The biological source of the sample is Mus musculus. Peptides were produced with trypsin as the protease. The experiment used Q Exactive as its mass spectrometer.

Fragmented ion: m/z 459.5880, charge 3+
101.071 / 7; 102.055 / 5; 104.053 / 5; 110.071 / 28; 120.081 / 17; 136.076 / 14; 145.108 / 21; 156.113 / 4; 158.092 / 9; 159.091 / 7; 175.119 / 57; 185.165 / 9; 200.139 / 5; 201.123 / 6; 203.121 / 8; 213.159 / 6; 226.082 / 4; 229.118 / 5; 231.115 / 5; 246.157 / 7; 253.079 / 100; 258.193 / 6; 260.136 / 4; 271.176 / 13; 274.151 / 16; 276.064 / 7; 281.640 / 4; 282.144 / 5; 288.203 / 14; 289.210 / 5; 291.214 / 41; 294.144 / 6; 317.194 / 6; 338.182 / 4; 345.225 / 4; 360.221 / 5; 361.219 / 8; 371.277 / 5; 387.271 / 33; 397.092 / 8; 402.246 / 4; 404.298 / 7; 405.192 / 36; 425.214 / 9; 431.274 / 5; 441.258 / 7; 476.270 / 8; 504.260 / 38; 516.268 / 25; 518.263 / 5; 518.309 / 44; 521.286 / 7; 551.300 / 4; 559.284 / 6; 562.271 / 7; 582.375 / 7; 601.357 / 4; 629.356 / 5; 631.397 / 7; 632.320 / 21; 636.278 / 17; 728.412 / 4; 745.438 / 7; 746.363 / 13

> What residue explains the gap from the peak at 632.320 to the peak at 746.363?
Taking the difference yields 114.043, in agreement with asparagine (N), residue mass 114.043.

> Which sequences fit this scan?
- [+144.1021]-EMVQNLMVLR (prob. 99%)

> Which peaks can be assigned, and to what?
y1 175.119
y4 518.309
b3 504.260
b2 405.192
y3 387.271
b4 632.320
tag ion 145.108
b1 274.151
y2 288.203
b5 746.363
y2-NH3 271.176
y1-NH3 158.092
VL-CO internal 185.165
MV-CO internal 203.121
a3 476.270
y6 745.438
a1 246.157
y5 631.397
immonium Q 101.071
VL internal 213.159
immonium M 104.053
MV internal 231.115
immonium E 102.055
y6-NH3 728.412

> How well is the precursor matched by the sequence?
We calculate m/z 459.5885, so the error is -1.2 ppm.

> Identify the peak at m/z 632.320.
That's b4 at m/z 632.320, in other words the first 4 residues (EMVQ), charge 1+.

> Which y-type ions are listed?
y1, y2, y3, y4, y5 and y6.

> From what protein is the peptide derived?
Glucose-6-phosphate 1-dehydrogenase 2 (G6pd2, P97324), residues 206 to 215; the same sequence is also encoded elsewhere (other genes: 1).